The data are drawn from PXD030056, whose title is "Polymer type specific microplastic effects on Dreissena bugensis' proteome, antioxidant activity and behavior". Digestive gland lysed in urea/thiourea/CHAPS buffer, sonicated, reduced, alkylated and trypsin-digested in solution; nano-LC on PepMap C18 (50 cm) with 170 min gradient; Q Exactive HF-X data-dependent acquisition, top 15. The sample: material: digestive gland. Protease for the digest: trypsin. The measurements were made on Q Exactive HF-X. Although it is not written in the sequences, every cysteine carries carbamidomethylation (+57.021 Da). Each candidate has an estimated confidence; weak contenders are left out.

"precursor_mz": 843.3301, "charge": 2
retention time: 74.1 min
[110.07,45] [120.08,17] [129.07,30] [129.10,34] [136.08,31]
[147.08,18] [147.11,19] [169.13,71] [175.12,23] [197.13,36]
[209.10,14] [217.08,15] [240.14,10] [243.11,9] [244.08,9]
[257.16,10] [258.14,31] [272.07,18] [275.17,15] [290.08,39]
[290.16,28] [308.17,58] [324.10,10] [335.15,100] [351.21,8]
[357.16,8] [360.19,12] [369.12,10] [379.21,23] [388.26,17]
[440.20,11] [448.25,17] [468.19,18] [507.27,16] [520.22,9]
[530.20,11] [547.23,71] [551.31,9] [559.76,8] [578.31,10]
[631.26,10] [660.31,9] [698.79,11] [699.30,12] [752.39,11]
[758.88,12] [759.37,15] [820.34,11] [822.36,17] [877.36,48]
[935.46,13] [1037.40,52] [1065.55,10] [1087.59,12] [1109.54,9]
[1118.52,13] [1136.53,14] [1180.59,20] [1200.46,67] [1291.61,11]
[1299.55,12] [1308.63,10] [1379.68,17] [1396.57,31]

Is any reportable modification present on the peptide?
Modifications to report: none.

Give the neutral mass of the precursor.
1684.646 Da, calculated as (m/z − 1.00728) × 2.

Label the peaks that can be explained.
y1 175.12; y2 335.15; y4 547.23; y5 660.31; y6 820.34; y7 877.36; y8 1037.40; y9 1200.46; y11 1396.57; y11++ 698.79; b2 290.08; y4-NH3 530.20; b2-H2O 272.07; b3-H2O 369.12; b4-H2O 468.19; b5-H2O 631.26; int(PV-CO) 169.13; int(PV) 197.13; int(YC) 324.10; int(CPV) 357.16; int(PVY) 360.19; int(CPVY) 520.22; immonium Y 136.08; y11++ 13C 699.30

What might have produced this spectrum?
ECPVYCGCIPDCR, 0.99
Likely also present: GLHAQAEDINSYLQK (2+, m/z 843.93): y1 147.11; y2 275.17; b3 308.17; b4 379.21; y3 388.26; y4 551.31; b6 578.31; y6 752.39; b9 935.46; b11 1136.53; y11 1308.63; y12 1379.68